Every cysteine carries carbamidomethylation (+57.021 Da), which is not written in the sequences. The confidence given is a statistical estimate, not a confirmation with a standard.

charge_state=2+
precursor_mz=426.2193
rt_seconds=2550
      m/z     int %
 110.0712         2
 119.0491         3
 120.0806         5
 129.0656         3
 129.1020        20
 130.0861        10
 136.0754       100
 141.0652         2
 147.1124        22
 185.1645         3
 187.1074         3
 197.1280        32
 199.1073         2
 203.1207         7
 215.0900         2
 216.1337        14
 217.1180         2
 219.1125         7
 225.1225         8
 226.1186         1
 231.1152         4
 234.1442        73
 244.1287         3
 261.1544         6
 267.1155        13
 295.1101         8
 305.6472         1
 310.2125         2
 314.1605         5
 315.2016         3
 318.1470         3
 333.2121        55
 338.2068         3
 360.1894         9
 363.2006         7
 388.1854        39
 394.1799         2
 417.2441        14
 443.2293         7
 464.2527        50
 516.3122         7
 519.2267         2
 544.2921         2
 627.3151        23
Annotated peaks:
* 136.0754 = imm. Y
* 234.1442 = y2
* 333.2121 = y3
* 464.2527 = y4
* 388.1854 = b3
* 197.1280 = a2
* 627.3151 = y5
* 147.1124 = y1
* 129.1020 = y1-H2O
* 216.1337 = y2-H2O
* 267.1155 = internal YM-CO
* 130.0861 = y1-NH3
* 360.1894 = a3
* 295.1101 = internal YM
* 225.1225 = b2
* 203.1207 = internal MV-CO
* 314.1605 = y5++
* 231.1152 = internal MV
* 315.2016 = y3-H2O
* 187.1074 = internal VS
* 318.1470 = internal MVS
* 519.2267 = b4
* 394.1799 = internal YMV
* 217.1180 = y2-NH3
* 305.6472 = y5-NH3++
Proposed peptides:
1) (pyro)-QLYMVSK: 0.99
Modifications: cyclisation to pyroglutamate on the N-terminus
Measured neutral mass: 850.424 Da
Order not shown by the fragments: Q1-L2

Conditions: The sample derives from Homo sapiens. Peptides were produced with trypsin as the protease. Fragmentation type: HCD.